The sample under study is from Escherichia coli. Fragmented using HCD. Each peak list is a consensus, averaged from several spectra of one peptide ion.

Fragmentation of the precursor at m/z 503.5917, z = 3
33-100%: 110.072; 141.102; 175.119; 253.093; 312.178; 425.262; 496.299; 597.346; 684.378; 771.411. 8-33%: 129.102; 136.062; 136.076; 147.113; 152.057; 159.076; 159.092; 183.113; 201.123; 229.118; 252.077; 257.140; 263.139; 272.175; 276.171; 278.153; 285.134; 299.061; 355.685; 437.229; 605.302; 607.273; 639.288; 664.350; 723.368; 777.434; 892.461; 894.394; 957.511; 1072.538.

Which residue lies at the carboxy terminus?
The residue is arginine (R).

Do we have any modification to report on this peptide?
None to report.

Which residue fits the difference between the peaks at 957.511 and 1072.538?
gap=115.027; residue=aspartate (D); residue mass=115.027

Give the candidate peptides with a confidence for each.
LWHDSVSSTALHR
Estimated probability: 99%

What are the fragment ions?
y1 175.119 | y2 312.178 | y3 425.262 | y4 496.299 | y5 597.346 | y6 684.378 | y7 771.411 | y9 957.511 | y10 1072.538 | y11^2 605.302 | b3 437.229 | b5 639.288 | a2 272.175 | int(HD) 253.093 | imm(H) 110.072 | imm(W) 159.092